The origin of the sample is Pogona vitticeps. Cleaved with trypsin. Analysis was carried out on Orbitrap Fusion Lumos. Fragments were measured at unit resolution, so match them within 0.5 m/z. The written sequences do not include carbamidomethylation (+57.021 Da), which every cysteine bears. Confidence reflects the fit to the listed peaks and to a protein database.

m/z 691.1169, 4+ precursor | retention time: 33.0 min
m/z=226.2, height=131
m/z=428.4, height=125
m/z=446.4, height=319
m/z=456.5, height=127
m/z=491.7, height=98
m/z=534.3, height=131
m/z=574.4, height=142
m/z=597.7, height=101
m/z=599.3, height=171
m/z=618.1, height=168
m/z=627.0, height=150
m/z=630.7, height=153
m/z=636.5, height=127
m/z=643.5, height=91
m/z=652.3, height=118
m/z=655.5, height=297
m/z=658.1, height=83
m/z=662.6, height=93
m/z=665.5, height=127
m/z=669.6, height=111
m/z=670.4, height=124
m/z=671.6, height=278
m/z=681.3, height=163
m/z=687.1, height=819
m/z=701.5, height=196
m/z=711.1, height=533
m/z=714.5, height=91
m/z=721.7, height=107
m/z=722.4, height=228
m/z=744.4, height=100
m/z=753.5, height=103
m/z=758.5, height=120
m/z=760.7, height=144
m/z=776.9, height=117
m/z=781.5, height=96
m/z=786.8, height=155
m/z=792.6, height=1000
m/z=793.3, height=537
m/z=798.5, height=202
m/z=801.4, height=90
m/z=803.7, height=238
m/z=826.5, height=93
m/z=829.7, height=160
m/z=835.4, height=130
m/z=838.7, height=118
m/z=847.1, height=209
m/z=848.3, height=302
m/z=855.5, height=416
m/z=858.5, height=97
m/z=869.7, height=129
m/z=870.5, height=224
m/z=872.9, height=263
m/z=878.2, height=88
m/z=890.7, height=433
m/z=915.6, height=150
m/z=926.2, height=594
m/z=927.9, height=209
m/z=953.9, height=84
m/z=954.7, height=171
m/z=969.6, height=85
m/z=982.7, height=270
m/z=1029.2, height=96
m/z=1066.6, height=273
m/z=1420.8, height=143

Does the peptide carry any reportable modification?
The answer is no.

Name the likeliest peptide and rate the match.
SGNKPDAKIASSGKPEKPNPGPVATGEK
Match confidence: 99%

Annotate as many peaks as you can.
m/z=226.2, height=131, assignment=unassigned
m/z=428.4, height=125, assignment=y9^2
m/z=446.4, height=319, assignment=unassigned
m/z=456.5, height=127, assignment=b9^2
m/z=491.7, height=98, assignment=b10^2
m/z=534.3, height=131, assignment=unassigned
m/z=574.4, height=142, assignment=unassigned
m/z=597.7, height=101, assignment=unassigned
m/z=599.3, height=171, assignment=b6
m/z=618.1, height=168, assignment=unassigned
m/z=627.0, height=150, assignment=unassigned
m/z=630.7, height=153, assignment=unassigned
m/z=636.5, height=127, assignment=unassigned
m/z=643.5, height=91, assignment=unassigned
m/z=652.3, height=118, assignment=b7-H2O
m/z=655.5, height=297, assignment=unassigned
m/z=658.1, height=83, assignment=unassigned
m/z=662.6, height=93, assignment=y13^2 or b14-H2O^2
m/z=665.5, height=127, assignment=unassigned
m/z=669.6, height=111, assignment=unassigned
m/z=670.4, height=124, assignment=b7
m/z=671.6, height=278, assignment=b14^2
m/z=681.3, height=163, assignment=unassigned
m/z=687.1, height=819, assignment=unassigned
m/z=701.5, height=196, assignment=y7
m/z=711.1, height=533, assignment=y14^2
m/z=714.5, height=91, assignment=unassigned
m/z=721.7, height=107, assignment=unassigned
m/z=722.4, height=228, assignment=unassigned
m/z=744.4, height=100, assignment=unassigned
m/z=753.5, height=103, assignment=unassigned
m/z=758.5, height=120, assignment=y8
m/z=760.7, height=144, assignment=unassigned
m/z=776.9, height=117, assignment=unassigned
m/z=781.5, height=96, assignment=b8-NH3
m/z=786.8, height=155, assignment=unassigned
m/z=792.6, height=1000, assignment=y24^3
m/z=793.3, height=537, assignment=unassigned
m/z=798.5, height=202, assignment=b8
m/z=801.4, height=90, assignment=unassigned
m/z=803.7, height=238, assignment=y16^2
m/z=826.5, height=93, assignment=unassigned
m/z=829.7, height=160, assignment=unassigned
m/z=835.4, height=130, assignment=y25^3
m/z=838.7, height=118, assignment=unassigned
m/z=847.1, height=209, assignment=y17^2
m/z=848.3, height=302, assignment=b17^2
m/z=855.5, height=416, assignment=y9
m/z=858.5, height=97, assignment=unassigned
m/z=869.7, height=129, assignment=unassigned
m/z=870.5, height=224, assignment=unassigned
m/z=872.9, height=263, assignment=unassigned
m/z=878.2, height=88, assignment=unassigned
m/z=890.7, height=433, assignment=y18^2
m/z=915.6, height=150, assignment=unassigned
m/z=926.2, height=594, assignment=y19^2
m/z=927.9, height=209, assignment=unassigned
m/z=953.9, height=84, assignment=unassigned
m/z=954.7, height=171, assignment=unassigned
m/z=969.6, height=85, assignment=y10
m/z=982.7, height=270, assignment=y20^2 or b10
m/z=1029.2, height=96, assignment=unassigned
m/z=1066.6, height=273, assignment=y11
m/z=1420.8, height=143, assignment=y14